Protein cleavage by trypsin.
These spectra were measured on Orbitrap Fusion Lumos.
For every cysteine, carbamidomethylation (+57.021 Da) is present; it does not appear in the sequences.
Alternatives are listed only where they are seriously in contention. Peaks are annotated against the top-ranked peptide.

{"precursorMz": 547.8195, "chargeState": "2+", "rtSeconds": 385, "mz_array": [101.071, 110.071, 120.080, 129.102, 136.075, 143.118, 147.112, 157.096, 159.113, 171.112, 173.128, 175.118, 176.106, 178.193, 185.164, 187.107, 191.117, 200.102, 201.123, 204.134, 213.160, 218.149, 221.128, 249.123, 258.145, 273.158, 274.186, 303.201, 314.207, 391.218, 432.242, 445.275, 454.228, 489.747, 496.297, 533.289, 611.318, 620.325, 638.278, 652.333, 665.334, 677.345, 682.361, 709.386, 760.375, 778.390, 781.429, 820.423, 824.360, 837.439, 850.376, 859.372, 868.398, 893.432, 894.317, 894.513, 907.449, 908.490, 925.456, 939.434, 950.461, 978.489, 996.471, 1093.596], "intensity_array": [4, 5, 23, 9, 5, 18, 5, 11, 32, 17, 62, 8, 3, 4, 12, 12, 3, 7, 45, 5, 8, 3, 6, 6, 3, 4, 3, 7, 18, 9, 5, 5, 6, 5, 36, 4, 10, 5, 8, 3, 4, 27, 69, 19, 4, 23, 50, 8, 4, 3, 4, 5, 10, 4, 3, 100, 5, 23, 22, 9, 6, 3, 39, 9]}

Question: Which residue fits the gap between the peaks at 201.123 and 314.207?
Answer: The match is leucine or isoleucine (L/I): gap 113.084, residue mass 113.084.

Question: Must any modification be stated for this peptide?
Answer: No reportable modification.

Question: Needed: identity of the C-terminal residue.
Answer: R, arginine.

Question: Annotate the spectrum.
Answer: y1+ 175.12, y4+ 496.30, y5+ 611.32, y6+ 682.36, y7+ 781.43, y7++ 391.22, y8+ 894.51, b2+ 201.12, b3+ 314.21, y6-NH3+ 665.33, a2+ 173.13, int(VA-CO) 143.12, int(VA) 171.11, int(VL-CO) 185.16, int(VL) 213.16, Imm-H 110.07

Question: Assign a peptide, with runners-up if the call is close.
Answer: TVLVADHLAR
Est. probability: 0.99

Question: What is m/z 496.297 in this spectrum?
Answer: m/z 496.297 is labelled y4+, which refers to the last 4 residues (HLAR), charge 1+.

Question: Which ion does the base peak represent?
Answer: The identity of the m/z 894.513 peak is y8+: the last 8 residues (LVADHLAR), charge 1+.

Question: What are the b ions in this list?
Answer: b2 and b3.